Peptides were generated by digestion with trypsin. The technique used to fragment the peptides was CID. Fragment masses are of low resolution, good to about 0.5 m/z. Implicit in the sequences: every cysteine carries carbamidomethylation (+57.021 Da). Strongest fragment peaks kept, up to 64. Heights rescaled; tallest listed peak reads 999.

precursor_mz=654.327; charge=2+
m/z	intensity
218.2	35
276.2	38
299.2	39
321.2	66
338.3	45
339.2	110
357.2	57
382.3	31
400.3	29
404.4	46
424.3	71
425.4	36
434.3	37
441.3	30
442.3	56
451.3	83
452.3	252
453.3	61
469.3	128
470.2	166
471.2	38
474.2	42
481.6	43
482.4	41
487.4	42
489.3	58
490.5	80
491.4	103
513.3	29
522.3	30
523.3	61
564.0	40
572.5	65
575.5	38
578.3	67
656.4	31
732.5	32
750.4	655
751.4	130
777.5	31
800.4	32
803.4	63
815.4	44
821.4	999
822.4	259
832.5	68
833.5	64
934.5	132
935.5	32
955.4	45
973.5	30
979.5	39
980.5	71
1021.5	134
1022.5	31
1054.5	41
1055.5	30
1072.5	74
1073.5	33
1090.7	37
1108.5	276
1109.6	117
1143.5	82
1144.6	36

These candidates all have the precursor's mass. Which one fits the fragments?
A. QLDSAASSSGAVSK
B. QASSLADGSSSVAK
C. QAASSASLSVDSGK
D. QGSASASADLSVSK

Option: B; peptide: QASSLADGSSSVAK. Totals of matched b and y ions: 2 for A, 11 for B, 2 for C and 1 for D.

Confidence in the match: 99%
Annotated peaks: [(218.2, "y2 +AK"), (404.4, "y4 +SV"), (491.4, "y5 +S"), (578.3, "y6 +S"), (750.4, "y8 +DG"), (821.4, "y9 +A"), (934.5, "y10 +L"), (1021.5, "y11 +S"), (1108.5, "y12 +S"), (487.4, "b5"), (299.2, "y3-H2O"), (474.2, "y5-NH3"), (803.4, "y9-H2O"), (357.2, "b4-NH3"), (469.3, "b5-H2O"), (470.2, "b5-NH3"), (656.4, "b7-NH3"), (800.4, "b9-NH3"), (973.5, "b11-H2O"), (1072.5, "b12-H2O"), (1143.5, "b13-H2O"), (471.2, "b5-NH3 13C"), (751.4, "y8 13C"), (822.4, "y9 13C"), (935.5, "y10 13C"), (1022.5, "y11 13C"), (1109.6, "y12 13C")]